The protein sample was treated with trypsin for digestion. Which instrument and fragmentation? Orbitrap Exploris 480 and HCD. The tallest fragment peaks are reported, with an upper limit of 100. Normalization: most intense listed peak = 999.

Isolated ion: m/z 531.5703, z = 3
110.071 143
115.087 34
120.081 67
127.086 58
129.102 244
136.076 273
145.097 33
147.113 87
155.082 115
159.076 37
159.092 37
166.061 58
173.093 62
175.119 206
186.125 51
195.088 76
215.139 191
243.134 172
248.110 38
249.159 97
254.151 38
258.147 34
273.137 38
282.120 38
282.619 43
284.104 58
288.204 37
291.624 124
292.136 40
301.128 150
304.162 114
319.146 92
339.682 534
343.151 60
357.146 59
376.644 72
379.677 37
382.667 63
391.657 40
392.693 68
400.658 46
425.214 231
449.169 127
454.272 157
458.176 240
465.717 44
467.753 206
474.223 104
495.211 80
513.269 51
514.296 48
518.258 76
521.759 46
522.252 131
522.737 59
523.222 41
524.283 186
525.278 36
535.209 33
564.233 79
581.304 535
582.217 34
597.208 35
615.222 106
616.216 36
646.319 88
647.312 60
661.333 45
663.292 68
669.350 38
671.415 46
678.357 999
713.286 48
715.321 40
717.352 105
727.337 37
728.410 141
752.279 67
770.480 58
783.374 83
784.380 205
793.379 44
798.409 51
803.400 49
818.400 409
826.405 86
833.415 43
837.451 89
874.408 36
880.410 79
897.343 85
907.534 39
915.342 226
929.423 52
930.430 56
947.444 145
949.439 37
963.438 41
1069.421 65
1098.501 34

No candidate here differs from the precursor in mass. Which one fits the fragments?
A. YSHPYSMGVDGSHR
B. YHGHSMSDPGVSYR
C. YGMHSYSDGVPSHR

Chosen: B (YHGHSMSDPGVSYR).

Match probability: 0.99
Identified fragments: 110.07 -> imm(H); 127.09 -> internal PG-28; 136.08 -> imm(Y); 155.08 -> internal PG; 175.12 -> y1; 195.09 -> internal HG; 248.11 -> b4^2; 254.15 -> internal PGV; 273.14 -> a2; 282.12 -> internal GHS; 282.62 -> b5-18^2; 291.62 -> b5^2; 301.13 -> b2; 339.68 -> y6^2; 357.15 -> b6^2; 391.66 -> b7-18^2; 400.66 -> b7^2; 425.21 -> y3; 449.17 -> b8-18^2; 458.18 -> b8^2; 495.21 -> b4; 524.28 -> y4; 535.21 -> b10^2; 564.23 -> b5-18; 581.30 -> y5; 661.33 -> y6-17; 678.36 -> y6; 713.29 -> b6; 715.32 -> y13^2; 793.38 -> y7; 880.41 -> y8; 897.34 -> b8-18; 915.34 -> b8; 1069.42 -> b10; 1098.50 -> y10